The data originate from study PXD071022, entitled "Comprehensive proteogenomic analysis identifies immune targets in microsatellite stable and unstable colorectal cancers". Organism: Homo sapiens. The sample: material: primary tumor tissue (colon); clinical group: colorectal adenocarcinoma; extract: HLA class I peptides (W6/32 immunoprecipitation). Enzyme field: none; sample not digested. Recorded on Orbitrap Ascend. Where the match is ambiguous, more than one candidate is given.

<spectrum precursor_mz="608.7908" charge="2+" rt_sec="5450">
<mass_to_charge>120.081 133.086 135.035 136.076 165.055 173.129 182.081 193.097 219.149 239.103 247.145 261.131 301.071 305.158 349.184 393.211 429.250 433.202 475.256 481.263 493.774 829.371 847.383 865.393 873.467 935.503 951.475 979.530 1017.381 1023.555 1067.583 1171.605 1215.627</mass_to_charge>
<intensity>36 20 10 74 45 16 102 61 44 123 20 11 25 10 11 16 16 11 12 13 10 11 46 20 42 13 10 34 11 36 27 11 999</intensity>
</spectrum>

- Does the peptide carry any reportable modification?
  None.

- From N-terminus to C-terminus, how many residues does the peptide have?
  11 amino acid residues.

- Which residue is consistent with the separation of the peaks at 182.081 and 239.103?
  The interval measures 57.022 and matches glycine (G), residue mass 57.021.

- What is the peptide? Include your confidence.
    FVIDSSESIGY, 99%

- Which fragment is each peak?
  239.103 = y2 | 182.081 = y1 | 136.076 = Y immonium | 847.383 = b8-H2O | 219.149 = a2 | 120.081 = F immonium | 247.145 = b2 | 865.393 = b8 | 475.256 = b4

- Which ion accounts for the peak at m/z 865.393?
  The ion at m/z 865.393 is b8, corresponding to the first 8 residues (FVIDSSES), charge 1+.